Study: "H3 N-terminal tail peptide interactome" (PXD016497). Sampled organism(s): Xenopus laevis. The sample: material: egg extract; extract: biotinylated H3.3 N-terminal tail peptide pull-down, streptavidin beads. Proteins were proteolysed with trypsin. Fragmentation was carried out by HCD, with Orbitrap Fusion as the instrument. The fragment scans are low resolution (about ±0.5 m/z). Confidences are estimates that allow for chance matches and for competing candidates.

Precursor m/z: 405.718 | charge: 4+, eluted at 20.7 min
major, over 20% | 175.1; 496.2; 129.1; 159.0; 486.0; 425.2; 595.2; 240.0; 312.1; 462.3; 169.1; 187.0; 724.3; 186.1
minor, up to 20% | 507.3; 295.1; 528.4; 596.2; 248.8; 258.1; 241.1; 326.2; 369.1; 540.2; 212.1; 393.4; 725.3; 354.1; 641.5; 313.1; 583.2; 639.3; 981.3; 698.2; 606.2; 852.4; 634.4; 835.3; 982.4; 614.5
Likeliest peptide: DAGKAPVEQEVAIHR
Match probability: 99%
Modifications: none
Calculated mass: 1618.8427 Da
Bond coverage: 11 of 14
Organism: Xenopus laevis
Neutral mass: 1618.843 Da
Residues the ladder does not order: D1-A2, G3-A5
Marked peaks: 159.0 is a2 | 169.1 is b2-H2O | 175.1 is y1 | 187.0 is b2 | 248.8 is y4^2+ | 295.1 is y2-NH3 | 312.1 is y2 | 354.1 is b4-H2O | 393.4 is y10^3+ | 425.2 is y3 | 496.2 is y4 | 540.2 is b6 | 595.2 is y5 | 596.2 is y5 iso1 | 639.3 is b7 | 724.3 is y6 | 725.3 is y6 iso1 | 852.4 is y7 | 981.3 is y8 | 982.4 is y8 iso1